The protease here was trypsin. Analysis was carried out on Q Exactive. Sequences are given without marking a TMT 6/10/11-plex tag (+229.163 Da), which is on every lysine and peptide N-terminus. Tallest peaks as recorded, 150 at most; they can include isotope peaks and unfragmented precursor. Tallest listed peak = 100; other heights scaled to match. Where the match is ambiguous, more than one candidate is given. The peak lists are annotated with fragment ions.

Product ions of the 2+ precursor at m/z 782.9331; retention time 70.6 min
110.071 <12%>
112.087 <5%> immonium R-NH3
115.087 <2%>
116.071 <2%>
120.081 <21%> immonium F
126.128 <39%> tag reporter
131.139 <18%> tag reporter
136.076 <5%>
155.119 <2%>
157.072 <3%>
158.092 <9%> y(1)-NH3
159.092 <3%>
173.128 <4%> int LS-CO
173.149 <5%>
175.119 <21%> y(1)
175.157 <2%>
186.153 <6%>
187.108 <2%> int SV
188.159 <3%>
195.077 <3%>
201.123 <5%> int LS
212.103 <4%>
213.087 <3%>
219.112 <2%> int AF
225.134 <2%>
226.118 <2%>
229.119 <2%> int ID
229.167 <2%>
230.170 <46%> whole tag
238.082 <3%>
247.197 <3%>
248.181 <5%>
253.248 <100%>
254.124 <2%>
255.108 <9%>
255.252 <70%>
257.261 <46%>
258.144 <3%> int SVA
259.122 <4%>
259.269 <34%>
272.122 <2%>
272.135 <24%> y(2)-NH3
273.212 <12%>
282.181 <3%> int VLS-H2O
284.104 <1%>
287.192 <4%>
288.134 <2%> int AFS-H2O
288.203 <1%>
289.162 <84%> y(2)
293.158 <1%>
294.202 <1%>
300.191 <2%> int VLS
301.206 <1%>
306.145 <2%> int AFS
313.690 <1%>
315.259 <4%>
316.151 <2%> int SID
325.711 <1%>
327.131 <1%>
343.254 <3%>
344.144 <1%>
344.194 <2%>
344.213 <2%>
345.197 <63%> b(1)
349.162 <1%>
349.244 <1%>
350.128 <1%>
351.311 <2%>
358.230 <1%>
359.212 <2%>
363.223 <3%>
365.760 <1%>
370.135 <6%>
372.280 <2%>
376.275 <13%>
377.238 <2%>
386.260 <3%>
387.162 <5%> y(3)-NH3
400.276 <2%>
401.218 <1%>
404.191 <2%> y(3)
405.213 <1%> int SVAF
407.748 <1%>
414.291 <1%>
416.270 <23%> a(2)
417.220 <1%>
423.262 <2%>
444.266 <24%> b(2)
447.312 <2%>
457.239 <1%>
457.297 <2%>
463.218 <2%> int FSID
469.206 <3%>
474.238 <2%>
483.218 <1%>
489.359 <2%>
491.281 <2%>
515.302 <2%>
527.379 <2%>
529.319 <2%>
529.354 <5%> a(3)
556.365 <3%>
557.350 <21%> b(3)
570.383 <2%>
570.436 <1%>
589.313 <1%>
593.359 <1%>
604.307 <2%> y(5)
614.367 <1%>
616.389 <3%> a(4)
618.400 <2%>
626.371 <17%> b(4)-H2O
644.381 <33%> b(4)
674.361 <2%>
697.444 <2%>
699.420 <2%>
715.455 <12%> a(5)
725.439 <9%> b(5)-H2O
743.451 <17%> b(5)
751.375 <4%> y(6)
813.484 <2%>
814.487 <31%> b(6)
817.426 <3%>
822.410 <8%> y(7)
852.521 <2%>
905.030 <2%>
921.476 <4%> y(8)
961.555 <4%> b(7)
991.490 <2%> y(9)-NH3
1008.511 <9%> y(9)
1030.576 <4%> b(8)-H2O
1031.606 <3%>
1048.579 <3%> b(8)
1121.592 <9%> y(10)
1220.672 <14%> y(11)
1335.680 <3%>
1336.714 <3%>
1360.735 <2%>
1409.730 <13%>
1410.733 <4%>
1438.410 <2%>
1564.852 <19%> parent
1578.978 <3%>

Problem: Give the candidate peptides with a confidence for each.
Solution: DVLSVAFSIDNR (firm, 99%)

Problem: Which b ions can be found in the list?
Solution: b1, b2, b3, b4, b5, b6, b7 and b8.